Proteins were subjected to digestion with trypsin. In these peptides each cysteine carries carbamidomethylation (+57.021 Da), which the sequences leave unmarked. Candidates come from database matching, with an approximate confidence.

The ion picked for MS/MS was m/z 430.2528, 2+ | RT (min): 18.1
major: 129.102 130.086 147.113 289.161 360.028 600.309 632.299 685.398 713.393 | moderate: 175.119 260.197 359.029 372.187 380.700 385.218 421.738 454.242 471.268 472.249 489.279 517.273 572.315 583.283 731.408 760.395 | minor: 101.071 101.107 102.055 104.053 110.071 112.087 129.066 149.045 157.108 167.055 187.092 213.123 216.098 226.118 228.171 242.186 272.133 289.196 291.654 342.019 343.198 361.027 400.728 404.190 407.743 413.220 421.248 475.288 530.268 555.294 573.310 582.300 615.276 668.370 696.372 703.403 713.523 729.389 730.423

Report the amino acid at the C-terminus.
K (lysine).

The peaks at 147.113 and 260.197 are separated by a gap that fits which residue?
Difference 113.084, in line with leucine or isoleucine (L/I) (residue mass 113.084).

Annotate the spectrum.
immonium Q = 101.07, immonium K = 101.11, immonium E = 102.06, immonium R-NH3 = 112.09, y1-H2O = 129.10, y1-NH3 = 130.09, y1 = 147.11, internal SQ = 216.10, y2-H2O = 242.19, y2 = 260.20, b5-H2O^2 = 291.65, y6-H2O^2 = 343.20, b3 = 385.22, precursor-H2O^2 = 421.25, precursor-NH3^2 = 421.74, b4-H2O = 454.24, b4 = 472.25, y4 = 475.29, a5 = 572.32, b5-H2O = 582.30, b5-NH3 = 583.28, b5 = 600.31, a6 = 685.40, b6-NH3 = 696.37, y6 = 703.40, b6 = 713.39

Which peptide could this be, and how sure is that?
{"RVESQLK": "99%"}

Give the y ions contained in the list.
y1, y2, y4 and y6.

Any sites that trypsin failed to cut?
Missed cleavage count: 1; located after R1.